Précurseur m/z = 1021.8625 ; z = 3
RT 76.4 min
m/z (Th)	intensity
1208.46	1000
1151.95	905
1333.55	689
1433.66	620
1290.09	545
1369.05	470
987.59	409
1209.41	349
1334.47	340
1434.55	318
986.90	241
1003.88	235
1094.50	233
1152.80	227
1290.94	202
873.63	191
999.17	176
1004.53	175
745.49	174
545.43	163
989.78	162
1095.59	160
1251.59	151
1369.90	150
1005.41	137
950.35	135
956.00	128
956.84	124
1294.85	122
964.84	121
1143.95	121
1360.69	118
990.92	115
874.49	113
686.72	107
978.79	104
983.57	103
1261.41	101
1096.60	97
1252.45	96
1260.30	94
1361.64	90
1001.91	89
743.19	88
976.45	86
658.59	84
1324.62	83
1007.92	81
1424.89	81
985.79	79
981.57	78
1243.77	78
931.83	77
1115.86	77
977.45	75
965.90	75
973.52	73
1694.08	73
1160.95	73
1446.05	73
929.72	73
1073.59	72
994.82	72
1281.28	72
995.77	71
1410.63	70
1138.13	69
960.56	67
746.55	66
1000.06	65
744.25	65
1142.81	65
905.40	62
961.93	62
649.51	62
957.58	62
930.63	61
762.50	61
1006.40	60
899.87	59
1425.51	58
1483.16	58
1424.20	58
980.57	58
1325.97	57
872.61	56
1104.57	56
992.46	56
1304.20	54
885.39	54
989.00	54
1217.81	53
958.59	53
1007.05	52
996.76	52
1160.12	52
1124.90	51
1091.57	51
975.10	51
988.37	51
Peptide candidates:
1. VVEASYIDTLDDEELKQEIQSISIVAR - almost certain
Elemental formula: C133H219N33O49
Matched intensity: 47%
Cleavages seen: 17 of 26
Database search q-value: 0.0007
Precursor neutral mass: 3062.566 Da
Fragment assignments:
ion	m/z
y5	545.43
b6	649.51
y6	658.59
y12++	686.72
y13++	743.19
y7	745.49
y7 13C	746.55
b7	762.50
y8	873.63
y8 13C	874.49
y16++	929.72
y25+++	956.00
b9-H2O	960.56
b17++	975.10
y9 or y17++	986.90
b10-H2O	1073.59
b10	1091.57
y19++	1094.50
y10	1115.86
y20++	1151.95
b20++	1160.12
y21++	1208.46
y11	1243.77
b22++	1260.30
y22++	1290.09
b23-H2O++	1294.85
y23++	1333.55
y24++	1369.05
y25++	1433.66

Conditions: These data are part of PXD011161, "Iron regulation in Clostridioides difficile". The analysed material came from Clostridioides difficile 050-P50-2011. Cells lysed by sonication in urea/thiourea/CHAPS buffer, acetone precipitation, SDS-PAGE with lanes cut into 10 slices, in-gel trypsin digestion; nanoLC (self-packed C18, 80 min acetic acid/acetonitrile gradient) on an Orbitrap Elite. Recorded for this sample: material: cells (cytoplasmic proteome); genotype: wild type; treatment: high iron; dose: 15 µM iron; time: exponential growth phase; medium: Clostridium difficile minimal medium (CDMM). The peptides come from proteins digested with trypsin. Fragmentation by CID; spectra measured on LTQ Orbitrap Elite. Low-resolution MS/MS; allow 0.5 m/z on fragment masses.